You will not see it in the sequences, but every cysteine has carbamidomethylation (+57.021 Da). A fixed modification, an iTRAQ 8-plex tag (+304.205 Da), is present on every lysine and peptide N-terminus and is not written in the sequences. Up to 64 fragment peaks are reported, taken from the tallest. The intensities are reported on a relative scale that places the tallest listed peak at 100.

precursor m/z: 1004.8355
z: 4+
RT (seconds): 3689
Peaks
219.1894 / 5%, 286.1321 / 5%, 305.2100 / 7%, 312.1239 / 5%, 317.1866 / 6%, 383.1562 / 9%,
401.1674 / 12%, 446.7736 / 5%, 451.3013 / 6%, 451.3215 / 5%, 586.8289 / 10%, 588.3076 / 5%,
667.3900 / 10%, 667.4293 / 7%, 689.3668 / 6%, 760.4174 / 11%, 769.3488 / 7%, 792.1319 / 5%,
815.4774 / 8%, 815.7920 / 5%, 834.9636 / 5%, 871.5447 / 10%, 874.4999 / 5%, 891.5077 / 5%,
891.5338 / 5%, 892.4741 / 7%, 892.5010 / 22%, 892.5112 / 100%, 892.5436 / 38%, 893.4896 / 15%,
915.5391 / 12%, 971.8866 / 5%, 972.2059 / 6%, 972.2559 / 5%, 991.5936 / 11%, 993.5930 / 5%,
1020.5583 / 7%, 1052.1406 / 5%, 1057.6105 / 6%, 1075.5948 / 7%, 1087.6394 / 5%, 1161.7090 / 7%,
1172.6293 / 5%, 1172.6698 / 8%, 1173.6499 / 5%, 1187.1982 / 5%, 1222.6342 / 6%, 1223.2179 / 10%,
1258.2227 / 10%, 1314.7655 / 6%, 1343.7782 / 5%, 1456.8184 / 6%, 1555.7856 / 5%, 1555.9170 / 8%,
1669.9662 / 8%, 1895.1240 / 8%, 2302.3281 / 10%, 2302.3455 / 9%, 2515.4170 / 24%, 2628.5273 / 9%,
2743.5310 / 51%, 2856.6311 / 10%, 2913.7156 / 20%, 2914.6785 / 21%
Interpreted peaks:
m/z 305.21: whole tag
m/z 451.32: y1
m/z 667.39: y3
m/z 871.54: b5
m/z 874.50: y5-H2O
m/z 892.50: y5
m/z 892.51: y23+++
m/z 1057.61: b6
m/z 1087.64: y7-NH3
m/z 1223.22: y21-NH3++
m/z 1456.82: b25++
m/z 1555.92: y12-H2O
Best candidate: VVRPDWNGLNVLLLHAAQAAALDLGLVPQSEK
Confidence: weak

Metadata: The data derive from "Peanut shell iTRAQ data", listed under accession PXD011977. The sample was sourced from Arachis hypogaea. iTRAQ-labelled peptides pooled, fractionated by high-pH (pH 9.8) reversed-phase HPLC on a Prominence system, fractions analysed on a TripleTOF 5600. The sample: run type: fraction series; material: shell; extract: high-pH reversed-phase peptide fraction; itraq channels: mixed treatment conditions. Cleaved with trypsin. Recorded on TripleTOF 5600.